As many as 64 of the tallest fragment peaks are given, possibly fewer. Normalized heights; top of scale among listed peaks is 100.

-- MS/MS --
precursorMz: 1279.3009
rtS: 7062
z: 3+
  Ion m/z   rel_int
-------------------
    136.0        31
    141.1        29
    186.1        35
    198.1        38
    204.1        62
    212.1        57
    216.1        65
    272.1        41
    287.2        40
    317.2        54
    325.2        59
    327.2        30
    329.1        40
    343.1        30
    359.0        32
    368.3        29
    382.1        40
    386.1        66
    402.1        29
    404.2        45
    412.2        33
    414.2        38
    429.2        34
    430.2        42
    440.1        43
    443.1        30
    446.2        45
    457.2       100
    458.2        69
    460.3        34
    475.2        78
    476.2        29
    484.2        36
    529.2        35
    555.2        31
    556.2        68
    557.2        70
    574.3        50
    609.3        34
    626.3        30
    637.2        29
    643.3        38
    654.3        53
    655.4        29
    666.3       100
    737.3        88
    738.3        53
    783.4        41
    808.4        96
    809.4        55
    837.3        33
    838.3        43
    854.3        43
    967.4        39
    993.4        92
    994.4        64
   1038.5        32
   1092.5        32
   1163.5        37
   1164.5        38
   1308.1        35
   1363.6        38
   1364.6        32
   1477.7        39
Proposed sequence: GMNTAVGDEGGYAPNLGSNAEALAVIAEAVK(cam)AAGYELGK
Assignment confidence: 40%
Other candidates: something unlisted (confidence 60%)
Neutral mass: 3834.881 Da
Assigned peaks: imm(Y) = 136.0 | y2-H2O = 186.1 | y2 = 204.1 | y3 = 317.2 | b4-H2O = 386.1 | b4 = 404.2 | y4 = 446.2 | b5-H2O = 457.2 | b5 = 475.2 | b5 isotope = 476.2 | b6-H2O = 556.2 | b6 = 574.3 | y5 = 609.3 | y19 3+ = 654.3 | y6 = 666.3 | y7 = 737.3 | y7 isotope = 738.3 | y8 = 808.4 | y8 isotope = 809.4 | y9 = 993.4 | y9 isotope = 994.4 | y10 = 1092.5 | y13 or b29-H2O 2+ = 1363.6

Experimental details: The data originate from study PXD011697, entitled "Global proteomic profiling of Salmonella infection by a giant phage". The sample derives from Salmonella phage SPN3US. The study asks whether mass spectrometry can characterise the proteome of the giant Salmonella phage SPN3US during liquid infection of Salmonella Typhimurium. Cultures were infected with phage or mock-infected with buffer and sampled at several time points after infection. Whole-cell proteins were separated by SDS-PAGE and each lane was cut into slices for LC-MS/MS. Sample conditions: material: cells; medium: M9CA medium with glucose. Cleaved with trypsin. Instrument used: Orbitrap Fusion Lumos. Fragments were measured at unit resolution, so match them within 0.5 m/z.